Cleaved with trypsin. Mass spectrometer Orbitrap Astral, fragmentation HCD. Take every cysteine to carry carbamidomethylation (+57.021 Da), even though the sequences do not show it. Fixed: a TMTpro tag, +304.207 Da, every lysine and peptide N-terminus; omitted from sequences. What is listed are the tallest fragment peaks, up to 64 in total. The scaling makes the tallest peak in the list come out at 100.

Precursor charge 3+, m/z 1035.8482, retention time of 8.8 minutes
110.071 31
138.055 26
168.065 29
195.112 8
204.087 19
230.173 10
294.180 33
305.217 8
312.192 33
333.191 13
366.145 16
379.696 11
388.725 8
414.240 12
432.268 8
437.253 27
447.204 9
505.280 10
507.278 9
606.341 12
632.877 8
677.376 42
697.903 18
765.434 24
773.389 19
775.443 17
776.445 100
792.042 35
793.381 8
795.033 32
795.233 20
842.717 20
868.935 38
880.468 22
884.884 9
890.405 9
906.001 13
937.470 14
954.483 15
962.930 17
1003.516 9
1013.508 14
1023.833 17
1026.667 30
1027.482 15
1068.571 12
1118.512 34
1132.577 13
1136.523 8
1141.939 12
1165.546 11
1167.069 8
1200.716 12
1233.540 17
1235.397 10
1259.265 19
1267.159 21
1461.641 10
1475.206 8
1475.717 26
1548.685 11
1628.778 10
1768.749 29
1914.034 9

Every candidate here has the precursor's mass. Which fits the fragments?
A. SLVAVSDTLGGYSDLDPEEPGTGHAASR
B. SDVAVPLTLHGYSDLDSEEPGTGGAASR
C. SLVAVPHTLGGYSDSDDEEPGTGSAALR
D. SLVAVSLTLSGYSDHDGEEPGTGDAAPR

B = SDVAVPLTLHGYSDLDSEEPGTGGAASR. Ion types: b and y; matched: 1 for A, 17 for B, 0 for C and 1 for D.

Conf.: 99%
Assignments: imm(H) (110.071), int(PLT-18) (294.180), int(PLT) (312.192), y3 (333.191), b2 (507.278), b3 (606.341), b4 (677.376), b11(2+) (697.903), y9 (773.389), b5 (776.445), b14(2+) (880.468), y18(2+) (884.884), y12 (1118.512), y23(2+) (1165.546), b19(2+) (1167.069), b9 (1200.716), y13 (1233.540), y15 (1461.641), y16 (1548.685), y18 (1768.749)